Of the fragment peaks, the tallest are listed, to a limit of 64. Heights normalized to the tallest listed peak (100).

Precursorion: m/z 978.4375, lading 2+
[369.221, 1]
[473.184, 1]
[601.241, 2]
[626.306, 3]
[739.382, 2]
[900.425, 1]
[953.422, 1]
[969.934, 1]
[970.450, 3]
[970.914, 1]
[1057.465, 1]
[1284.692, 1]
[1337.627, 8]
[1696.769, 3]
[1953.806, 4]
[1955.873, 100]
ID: no confident match
Neutral mass: 1954.860 Da

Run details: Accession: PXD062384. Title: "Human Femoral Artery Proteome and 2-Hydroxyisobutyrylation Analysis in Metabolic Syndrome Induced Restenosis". Sample source (organism): Homo sapiens. Digestion was done with trypsin. What were the spectra measured on? timsTOF Pro. Multiply charged fragments may be listed at their singly charged m/z, since the data were charge-deconvoluted.